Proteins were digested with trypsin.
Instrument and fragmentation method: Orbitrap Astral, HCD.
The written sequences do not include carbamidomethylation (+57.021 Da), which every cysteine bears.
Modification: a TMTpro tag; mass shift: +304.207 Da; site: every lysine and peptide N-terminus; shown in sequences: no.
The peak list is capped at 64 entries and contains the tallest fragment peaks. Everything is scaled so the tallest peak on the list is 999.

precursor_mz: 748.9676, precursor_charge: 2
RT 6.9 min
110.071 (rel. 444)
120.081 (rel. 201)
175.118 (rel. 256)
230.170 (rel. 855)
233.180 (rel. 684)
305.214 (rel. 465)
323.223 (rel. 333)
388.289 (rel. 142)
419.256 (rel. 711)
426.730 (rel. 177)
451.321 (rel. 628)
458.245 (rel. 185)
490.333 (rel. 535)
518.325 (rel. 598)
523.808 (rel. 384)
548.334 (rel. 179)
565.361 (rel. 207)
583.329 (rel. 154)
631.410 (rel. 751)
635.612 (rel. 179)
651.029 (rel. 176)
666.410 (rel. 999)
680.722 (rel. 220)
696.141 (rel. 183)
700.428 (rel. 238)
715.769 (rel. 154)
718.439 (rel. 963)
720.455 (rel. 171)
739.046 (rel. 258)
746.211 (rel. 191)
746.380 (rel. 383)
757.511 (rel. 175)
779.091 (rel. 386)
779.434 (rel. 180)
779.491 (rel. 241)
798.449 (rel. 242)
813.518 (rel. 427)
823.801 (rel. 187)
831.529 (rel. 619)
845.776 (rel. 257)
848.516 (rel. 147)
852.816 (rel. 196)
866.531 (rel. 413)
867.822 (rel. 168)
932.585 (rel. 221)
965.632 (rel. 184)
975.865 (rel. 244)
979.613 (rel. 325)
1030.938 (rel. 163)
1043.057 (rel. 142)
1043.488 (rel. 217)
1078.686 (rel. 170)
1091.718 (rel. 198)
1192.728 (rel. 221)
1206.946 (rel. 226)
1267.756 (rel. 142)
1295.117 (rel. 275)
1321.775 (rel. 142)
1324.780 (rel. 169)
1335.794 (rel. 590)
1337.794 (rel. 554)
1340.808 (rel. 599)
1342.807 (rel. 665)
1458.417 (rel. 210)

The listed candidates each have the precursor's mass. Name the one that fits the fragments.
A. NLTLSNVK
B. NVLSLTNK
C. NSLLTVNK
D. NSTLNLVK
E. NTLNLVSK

B

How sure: 99%
Identified fragments: 305.21 [cleaved tag], 419.26 [b1], 451.32 [y1], 490.33 [a2], 518.33 [b2], 548.33 [y2-NH3], 565.36 [y2], 631.41 [b3], 666.41 [y3], 700.43 [b4-H2O], 718.44 [b4], 779.49 [y4], 813.52 [b5-H2O], 831.53 [b5], 848.52 [y5-H2O], 866.53 [y5], 932.59 [b6], 979.61 [y6], 1078.69 [y7]